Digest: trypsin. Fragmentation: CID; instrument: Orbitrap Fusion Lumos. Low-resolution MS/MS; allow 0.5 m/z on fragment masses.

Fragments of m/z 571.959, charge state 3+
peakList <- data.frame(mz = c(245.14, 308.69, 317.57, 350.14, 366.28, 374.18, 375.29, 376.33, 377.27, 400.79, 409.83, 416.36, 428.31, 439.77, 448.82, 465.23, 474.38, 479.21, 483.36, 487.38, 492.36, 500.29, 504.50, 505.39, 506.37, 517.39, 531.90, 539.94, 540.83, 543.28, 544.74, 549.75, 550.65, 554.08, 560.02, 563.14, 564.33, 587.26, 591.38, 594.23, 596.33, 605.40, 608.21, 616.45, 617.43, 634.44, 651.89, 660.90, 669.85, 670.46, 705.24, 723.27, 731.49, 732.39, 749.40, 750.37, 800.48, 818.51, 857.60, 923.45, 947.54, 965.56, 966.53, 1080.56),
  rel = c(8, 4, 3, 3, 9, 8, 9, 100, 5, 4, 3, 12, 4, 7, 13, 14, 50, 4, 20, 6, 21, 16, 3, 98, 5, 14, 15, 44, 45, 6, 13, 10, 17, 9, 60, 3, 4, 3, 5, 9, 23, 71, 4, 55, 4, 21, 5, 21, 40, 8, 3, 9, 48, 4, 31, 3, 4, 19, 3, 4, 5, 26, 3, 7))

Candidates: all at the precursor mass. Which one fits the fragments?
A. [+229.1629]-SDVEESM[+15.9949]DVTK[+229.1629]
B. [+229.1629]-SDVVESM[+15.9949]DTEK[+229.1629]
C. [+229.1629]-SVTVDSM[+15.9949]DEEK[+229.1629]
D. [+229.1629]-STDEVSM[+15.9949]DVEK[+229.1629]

Option C: [+229.1629]-SVTVDSM[+15.9949]DEEK[+229.1629].

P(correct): 99%
Marked peaks: y1 +K[+229.1629] at 376.33; y2 +E at 505.39; y3 +E at 634.44; y4 +D at 749.40; y4^2 at 375.29; y5^2 +M[+15.9949] at 448.82; y6^2 +S at 492.36; y7^2 +D at 549.75; b2 +[+229.1629]-SV at 416.36; b3 +T at 517.39; b4 +V at 616.45; b5 +D at 731.49; b5^2 at 366.28; b6 +S at 818.51; b6^2 at 409.83; b7 +M[+15.9949] at 965.56; b8 +D at 1080.56; b8^2 at 540.83; b9^2 +E at 605.40; b10^2 +E at 669.85; y2-H2O at 487.38; y5-H2O^2 at 439.77; b6-H2O at 800.48; b6-H2O^2 at 400.79; b7-H2O at 947.54; b7-H2O^2 at 474.38; b8-H2O^2 at 531.90; b9-H2O^2 at 596.33; b10-H2O^2 at 660.90; b7^2 or y6-H2O^2 at 483.36; y1+i at 377.27; y2+i at 506.37; y4+i at 750.37